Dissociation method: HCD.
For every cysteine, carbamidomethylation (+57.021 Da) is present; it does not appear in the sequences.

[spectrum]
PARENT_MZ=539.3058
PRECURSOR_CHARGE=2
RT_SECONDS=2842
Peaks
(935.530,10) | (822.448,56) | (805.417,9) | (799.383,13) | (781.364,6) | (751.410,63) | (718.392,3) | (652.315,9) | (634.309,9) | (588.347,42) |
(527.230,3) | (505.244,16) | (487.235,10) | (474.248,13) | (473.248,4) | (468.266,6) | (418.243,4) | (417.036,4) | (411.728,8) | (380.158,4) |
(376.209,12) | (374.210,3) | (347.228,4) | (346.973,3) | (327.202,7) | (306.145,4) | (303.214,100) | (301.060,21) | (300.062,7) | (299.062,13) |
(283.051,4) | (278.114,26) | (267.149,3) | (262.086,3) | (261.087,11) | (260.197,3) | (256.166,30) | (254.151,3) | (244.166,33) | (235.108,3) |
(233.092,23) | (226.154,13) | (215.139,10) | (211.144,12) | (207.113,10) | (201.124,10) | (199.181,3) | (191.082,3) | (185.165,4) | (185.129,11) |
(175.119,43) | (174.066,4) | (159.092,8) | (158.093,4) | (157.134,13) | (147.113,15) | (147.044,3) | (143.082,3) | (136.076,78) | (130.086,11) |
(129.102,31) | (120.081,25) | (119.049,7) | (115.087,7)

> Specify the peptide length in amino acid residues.
10 amino acid residues.

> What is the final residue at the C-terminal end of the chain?
R = arginine.

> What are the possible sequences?
AAIAYGLDKR (confidence 0.99)

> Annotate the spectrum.
y(2) at 303.214, Imm-Y at 136.076, y(6) at 751.410, y(7) at 822.448, y(1) at 175.119, y(5) at 588.347, b(3) at 256.166, internal AI-CO at 157.134, y(6)++ at 376.209, internal AI at 185.129, internal AY-CO at 207.113, y(8) at 935.530, y(7)-NH3 at 805.417, y(7)++ at 411.728, b(4) at 327.202, a(2) at 115.087, y(8)++ at 468.266, y(3) at 418.243, y(1)-NH3 at 158.093, b(2) at 143.082, internal AY at 235.108

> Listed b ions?
b2, b3 and b4.